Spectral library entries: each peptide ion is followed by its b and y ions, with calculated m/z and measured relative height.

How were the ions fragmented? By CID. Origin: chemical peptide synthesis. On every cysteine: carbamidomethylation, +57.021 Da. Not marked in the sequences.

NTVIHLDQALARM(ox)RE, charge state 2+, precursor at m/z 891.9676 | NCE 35
304.162/1[y2] 315.166/2[b3] 428.250/1[b4] 451.197/1[y3]
461.243/1[b8^2] 495.761/1[y8^2] 553.275/1[y9^2] 553.304/1[b10^2]
565.309/7[b5] 588.822/1[b11^2] 607.298/1[y4] 609.817/1[y10^2]
666.873/1[b12^2] 678.335/14[y5] 678.346/14[y11^2] 678.393/14[b6]
734.888/1[y12^2] 740.390/2[b13^2] 784.422/3[y13^2] 793.420/100[b7]
818.441/13[b14^2] 862.456/28[y7] 921.479/1[b8] 990.515/56[y8]
992.516/10[b9] 1105.542/4[y9] 1105.600/4[b10] 1176.637/1[b11]
1218.626/1[y10] 1332.738/3[b12] 1355.685/1[y11] 1479.774/1[b13]

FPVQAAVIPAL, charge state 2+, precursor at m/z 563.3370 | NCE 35
203.139/1[y2] 245.128/1[b2] 300.192/68[y3] 344.197/1[b3]
413.276/11[y4] 472.255/1[b4] 512.344/1[y5] 543.293/1[b5]
583.381/1[y6] 614.330/1[b6] 654.419/1[y7] 713.398/11[b7]
782.477/1[y8] 826.482/100[b8] 881.545/1[y9] 923.535/1[b9]
978.598/1[y10] 994.572/7[b10]

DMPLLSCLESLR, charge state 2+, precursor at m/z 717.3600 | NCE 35
247.075/1[b2] 288.203/1[y2] 344.127/1[b3] 375.235/6[y3]
389.200/1[y6^2] 457.212/3[b4] 489.258/1[y8^2] 504.278/5[y4]
545.800/1[y9^2] 570.296/11[b5] 594.326/100[y10^2] 617.362/3[y5]
657.328/3[b6] 659.846/2[y11^2] 777.392/6[y6] 817.358/1[b7]
864.424/23[y7] 930.442/3[b8] 977.508/7[y8] 1059.485/6[b9]
1090.593/1[y9] 1146.517/1[b10] 1187.645/5[y10] 1259.601/2[b11]
1318.686/1[y11]

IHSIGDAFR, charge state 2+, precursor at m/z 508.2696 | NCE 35
175.119/2[y1] 226.137/1[b4^2] 251.150/52[b2] 312.161/1[b6^2]
322.187/1[y2] 338.182/8[b3] 393.224/11[y3] 421.214/1[b8^2]
451.728/24[y8^2] 565.273/11[y5] 623.315/10[b6] 678.357/15[y6]
694.352/1[b7] 765.389/100[y7] 841.420/2[b8] 902.448/1[y8]

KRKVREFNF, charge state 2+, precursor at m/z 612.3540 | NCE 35
256.687/1[b4^2] 280.129/5[y2] 285.203/5[b2] 334.738/8[b5^2]
399.259/13[b6^2] 406.208/1[y6^2] 413.298/4[b3] 427.198/1[y3]
470.256/6[y7^2] 472.793/5[b7^2] 529.815/100[b8^2] 548.307/18[y8^2]
556.240/7[y4] 668.468/3[b5] 712.341/4[y5] 811.410/9[y6]
939.505/26[y7] 944.579/2[b7] 1058.622/10[b8] 1095.606/1[y8]

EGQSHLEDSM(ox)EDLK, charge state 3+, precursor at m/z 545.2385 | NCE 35
187.071/1[b2] 188.116/1[y3^2] 252.637/2[y4^2] 260.197/44[y2]
270.114/1[b5^2] 315.130/1[b3] 326.155/11[y5^2] 326.656/11[b6^2]
369.671/46[y6^2] 375.224/11[y3] 391.177/3[b7^2] 402.162/1[b4]
427.184/46[y7^2] 448.691/3[b8^2] 491.705/11[y8^2] 492.207/11[b9^2]
504.266/56[y4] 539.221/2[b5] 548.247/4[y9^2] 565.725/1[b10^2]
616.777/15[y10^2] 630.246/2[b11^2] 651.302/71[y5] 652.305/17[b6]
660.293/91[y11^2] 687.759/23[b12^2] 724.322/7[y12^2] 738.334/38[y6]
744.301/2[b13^2] 752.833/2[y13^2] 781.348/2[b7] 853.361/100[y7]
896.374/1[b8] 982.403/2[y8] 983.406/2[b9] 1095.487/1[y9]

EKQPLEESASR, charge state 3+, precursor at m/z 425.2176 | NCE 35
167.098/2[y3^2] 175.119/9[y1] 210.614/19[y4^2] 242.132/2[b4^2]
258.145/2[b2] 262.151/45[y2] 298.674/3[b5^2] 333.188/57[y3]
339.656/31[y6^2] 363.195/4[b6^2] 386.203/3[b3] 396.198/4[y7^2]
420.220/68[y4] 444.725/35[y8^2] 471.232/5[b8^2] 483.256/1[b4]
506.751/4[b9^2] 508.754/13[y9^2] 549.263/100[y5] 550.267/26[b10^2]
596.340/2[b5] 678.305/44[y6] 725.383/1[b6] 791.389/1[y7]
854.425/1[b7] 1016.501/1[y9]

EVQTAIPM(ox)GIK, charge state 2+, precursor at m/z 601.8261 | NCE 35
229.118/1[b2] 260.197/1[y2] 317.218/1[y3] 357.177/4[b3]
373.217/1[y7^2] 423.741/1[y8^2] 458.225/4[b4] 464.254/1[y4]
487.771/22[y9^2] 529.262/16[b5] 537.305/1[y10^2] 561.307/100[y5]
642.346/24[b6] 674.391/51[y6] 739.398/1[b7] 745.428/13[y7]
846.475/17[y8] 886.434/1[b8] 943.455/1[b9] 974.534/4[y9]
1056.539/3[b10] 1073.602/1[y10]